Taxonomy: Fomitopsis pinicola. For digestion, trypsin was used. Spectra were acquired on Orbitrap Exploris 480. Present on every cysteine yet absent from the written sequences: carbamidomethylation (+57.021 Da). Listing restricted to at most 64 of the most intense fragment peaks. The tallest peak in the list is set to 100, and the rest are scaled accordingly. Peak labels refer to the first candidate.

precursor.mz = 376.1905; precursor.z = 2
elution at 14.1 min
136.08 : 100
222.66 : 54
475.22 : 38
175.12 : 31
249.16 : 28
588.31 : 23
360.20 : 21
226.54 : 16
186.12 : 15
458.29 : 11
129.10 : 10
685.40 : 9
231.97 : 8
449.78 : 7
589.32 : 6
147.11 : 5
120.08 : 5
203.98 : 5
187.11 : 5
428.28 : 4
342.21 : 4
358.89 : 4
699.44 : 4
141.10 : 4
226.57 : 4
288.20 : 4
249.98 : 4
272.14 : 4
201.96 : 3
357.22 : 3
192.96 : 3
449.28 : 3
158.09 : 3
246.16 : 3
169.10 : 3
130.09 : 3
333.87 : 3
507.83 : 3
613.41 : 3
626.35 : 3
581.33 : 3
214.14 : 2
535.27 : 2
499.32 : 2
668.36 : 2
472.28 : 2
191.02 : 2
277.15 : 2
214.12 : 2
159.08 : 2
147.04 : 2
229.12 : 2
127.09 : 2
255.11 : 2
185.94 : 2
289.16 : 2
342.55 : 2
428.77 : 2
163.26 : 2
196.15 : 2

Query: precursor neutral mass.
Taking the proton mass 1.00728 off the m/z and then multiplying by 2 gives 750.366 Da.

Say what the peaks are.
y1 (175.12), y2 (246.16), y4 (360.20), y5 (475.22), y6 (588.31), b2 (277.15), y1-NH3 (158.09), a2 (249.16), Imm-Y (136.08)

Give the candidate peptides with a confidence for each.
YIDGGAR
Assignment confidence: highly likely